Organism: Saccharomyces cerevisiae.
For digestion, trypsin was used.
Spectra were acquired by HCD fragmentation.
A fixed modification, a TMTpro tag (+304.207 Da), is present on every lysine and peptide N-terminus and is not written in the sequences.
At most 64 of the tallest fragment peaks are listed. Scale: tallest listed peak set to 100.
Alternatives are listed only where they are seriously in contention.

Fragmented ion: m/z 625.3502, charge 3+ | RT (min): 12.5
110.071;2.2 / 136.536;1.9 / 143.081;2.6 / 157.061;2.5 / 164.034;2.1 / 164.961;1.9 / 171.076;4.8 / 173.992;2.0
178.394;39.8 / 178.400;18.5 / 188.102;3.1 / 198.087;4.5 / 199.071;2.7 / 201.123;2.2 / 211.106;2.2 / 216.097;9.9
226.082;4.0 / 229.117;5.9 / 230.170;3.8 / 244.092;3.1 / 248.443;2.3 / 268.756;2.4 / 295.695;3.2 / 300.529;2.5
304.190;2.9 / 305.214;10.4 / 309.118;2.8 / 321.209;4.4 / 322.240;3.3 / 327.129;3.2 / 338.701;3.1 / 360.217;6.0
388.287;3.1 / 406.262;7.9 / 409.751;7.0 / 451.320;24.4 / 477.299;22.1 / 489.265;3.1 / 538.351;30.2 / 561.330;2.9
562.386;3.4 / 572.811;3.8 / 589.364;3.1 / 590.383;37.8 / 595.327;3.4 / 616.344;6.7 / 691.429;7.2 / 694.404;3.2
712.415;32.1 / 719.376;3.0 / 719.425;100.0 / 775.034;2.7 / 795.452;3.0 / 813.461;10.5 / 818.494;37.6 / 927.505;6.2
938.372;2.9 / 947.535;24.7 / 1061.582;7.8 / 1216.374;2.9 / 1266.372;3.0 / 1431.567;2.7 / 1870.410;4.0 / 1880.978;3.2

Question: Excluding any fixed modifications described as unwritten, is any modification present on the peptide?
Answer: No modifications to list.

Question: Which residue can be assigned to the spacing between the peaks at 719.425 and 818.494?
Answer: Here the gap is 99.069, a match for valine (V) with its residue mass of 99.068.

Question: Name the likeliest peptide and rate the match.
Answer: TAIEVENTSSSK
ID confidence: 0.99

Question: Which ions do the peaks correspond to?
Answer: 719.43: b4, 590.38: b3, 818.49: b5, 712.42: y4, 538.35: y2, 947.54: b6, 451.32: y1, 477.30: b2, 813.46: y5, 305.21: tag ion, 216.10: NT internal, 406.26: b1, 1061.58: b7, 691.43: a4, 927.51: y6, 229.12: EV internal, 198.09: NT-H2O internal, 226.08: EN-H2O internal, 562.39: a3, 694.40: y4-H2O, 188.10: NT-CO internal, 244.09: EN internal, 795.45: y5-H2O, 304.19: y3-H2O++, 201.12: EV-CO internal, 211.11: EV-H2O internal